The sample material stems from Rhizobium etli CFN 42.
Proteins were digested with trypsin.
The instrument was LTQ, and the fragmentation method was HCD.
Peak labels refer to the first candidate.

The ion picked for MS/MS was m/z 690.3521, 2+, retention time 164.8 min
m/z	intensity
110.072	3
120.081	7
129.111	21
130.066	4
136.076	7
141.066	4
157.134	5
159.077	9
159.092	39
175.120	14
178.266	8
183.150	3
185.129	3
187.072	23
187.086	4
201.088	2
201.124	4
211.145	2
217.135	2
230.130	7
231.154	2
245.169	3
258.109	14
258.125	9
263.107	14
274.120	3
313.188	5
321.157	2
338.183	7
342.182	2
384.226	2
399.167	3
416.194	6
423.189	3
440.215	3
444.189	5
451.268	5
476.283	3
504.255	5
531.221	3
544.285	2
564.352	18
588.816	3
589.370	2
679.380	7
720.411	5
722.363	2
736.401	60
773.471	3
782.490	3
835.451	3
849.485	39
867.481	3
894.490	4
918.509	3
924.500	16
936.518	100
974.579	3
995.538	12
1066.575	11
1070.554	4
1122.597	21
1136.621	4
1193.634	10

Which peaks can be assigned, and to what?
- y1, 175.120
- y2, 338.183
- y3, 451.268
- y4, 564.352
- y5, 679.380
- y6, 736.401
- y7, 849.485
- y8, 936.518
- y9, 1122.597
- y10, 1193.634
- b2, 187.072
- b3, 258.109
- b4, 444.189
- b5, 531.221
- y2-NH3, 321.157
- y8-H2O, 918.509
- a2, 159.077
- a4, 416.194
- internal EA, 201.088
- internal SL, 201.124
- internal AW-CO, 230.130
- internal AW, 258.125
- internal WS, 274.120
- imm. Y, 136.076
- imm. W, 159.092

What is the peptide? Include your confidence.
GEAWSLGDLLYR
Confidence in the match: 0.99

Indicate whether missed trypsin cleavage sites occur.
The peptide contains none.